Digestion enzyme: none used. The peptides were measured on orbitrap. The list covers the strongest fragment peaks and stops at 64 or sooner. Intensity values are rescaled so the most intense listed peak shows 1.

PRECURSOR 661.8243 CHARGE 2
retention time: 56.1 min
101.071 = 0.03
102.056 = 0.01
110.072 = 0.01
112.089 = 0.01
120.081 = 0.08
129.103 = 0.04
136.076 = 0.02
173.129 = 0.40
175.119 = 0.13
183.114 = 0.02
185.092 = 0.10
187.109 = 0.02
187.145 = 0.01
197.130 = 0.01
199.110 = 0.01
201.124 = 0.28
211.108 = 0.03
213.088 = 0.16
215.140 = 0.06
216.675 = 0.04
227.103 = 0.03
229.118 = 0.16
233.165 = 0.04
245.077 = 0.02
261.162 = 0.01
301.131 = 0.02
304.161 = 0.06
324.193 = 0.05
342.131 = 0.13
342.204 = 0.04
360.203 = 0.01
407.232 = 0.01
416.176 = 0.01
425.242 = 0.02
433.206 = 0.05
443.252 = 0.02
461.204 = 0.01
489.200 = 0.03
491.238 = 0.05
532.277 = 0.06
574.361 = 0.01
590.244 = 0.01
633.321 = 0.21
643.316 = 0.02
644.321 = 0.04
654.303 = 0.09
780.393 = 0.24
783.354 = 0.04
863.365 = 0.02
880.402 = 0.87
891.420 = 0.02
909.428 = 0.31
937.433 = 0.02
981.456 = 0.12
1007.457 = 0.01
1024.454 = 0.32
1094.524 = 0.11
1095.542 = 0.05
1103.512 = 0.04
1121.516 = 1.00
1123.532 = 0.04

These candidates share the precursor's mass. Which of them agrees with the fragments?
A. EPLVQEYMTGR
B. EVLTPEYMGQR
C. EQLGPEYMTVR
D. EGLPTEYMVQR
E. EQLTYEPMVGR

B: EVLTPEYMGQR. Matched b and y ion counts: 2 for A, 11 for B, 2 for C, 1 for D and 1 for E.

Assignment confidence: 99%
Matched peaks:
imm. Q: 101.071
a1: 102.056
imm. R-17: 112.089
imm. Y: 136.076
y1: 175.119
a2: 201.124
b2-18: 211.108
b2: 229.118
b3-18: 324.193
b3: 342.204
y3: 360.203
b4-18: 425.242
b4: 443.252
y4: 491.238
y5: 654.303
y6: 783.354
y7-17: 863.365
y7: 880.402
y8: 981.456
y9: 1094.524
Probably co-isolated: TVPDEFTVEER (2+), giving y2 304.161, y3 433.206, y4 532.277, y5 633.321, y6 780.393, y9 1121.516